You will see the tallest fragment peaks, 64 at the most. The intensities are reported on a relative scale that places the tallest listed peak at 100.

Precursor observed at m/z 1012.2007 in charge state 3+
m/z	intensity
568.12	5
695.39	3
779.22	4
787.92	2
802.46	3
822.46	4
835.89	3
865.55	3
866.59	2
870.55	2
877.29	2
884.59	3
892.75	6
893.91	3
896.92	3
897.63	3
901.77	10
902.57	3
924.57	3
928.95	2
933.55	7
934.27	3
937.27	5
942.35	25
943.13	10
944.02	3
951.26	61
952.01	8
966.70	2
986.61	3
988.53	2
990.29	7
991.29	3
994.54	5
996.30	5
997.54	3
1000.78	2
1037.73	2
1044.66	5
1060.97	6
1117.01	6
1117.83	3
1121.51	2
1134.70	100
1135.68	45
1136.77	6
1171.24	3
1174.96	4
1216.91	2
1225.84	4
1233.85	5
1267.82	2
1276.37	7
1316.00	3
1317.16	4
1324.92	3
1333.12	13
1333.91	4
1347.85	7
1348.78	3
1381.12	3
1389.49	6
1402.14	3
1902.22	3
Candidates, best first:
* TGVLNTTDIESDKVTLNVPATAVYQGISK (prob. 0.99)
Chemical formula: C132H220N34O47; Theoretical neutral mass: 3033.5870 Da; Intensity explained: 64%; Bonds covered: 13 of 28; Taxon: Clostridioides difficile; Residues the ladder does not order: T1-V3, N5-T7, I9-E10, S11-T15, A22-V23, Y24-K29
Peak annotations: 695.39: y6; 865.55: y8 +AV; 966.70: y9 +T; 1037.73: y10 +A; 1134.70: y11 +P; 1233.85: y12 +V; 1347.85: y13 +N; 996.30: y19++; 1174.96: y22++ +DIE; 1333.12: y25++ +NTT; 1389.49: y26++ +L; 802.46: b8; 1044.66: b10 +IE; 787.92: b15++; 901.77: b17++ +LN; 951.26: b18++ +V; 897.63: b9-H2O; 942.35: b18-H2O++; 1135.68: y11 iso1; 1348.78: y13 iso1

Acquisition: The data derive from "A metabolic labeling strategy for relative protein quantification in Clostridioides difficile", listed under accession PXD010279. The sample is from Clostridioides difficile 630. Sample details: strain: 630Δerm; material: cells; extract: cytosolic protein fraction; medium: brain heart infusion (BHI) complex medium; time: late exponential phase; internal standard: 15N-labelled cells grown on 15N-CDCM. The proteins were cleaved with trypsin. Precursors were fragmented using CID; instrument: LTQ Orbitrap Velos. The fragment scans are low resolution (about ±0.5 m/z).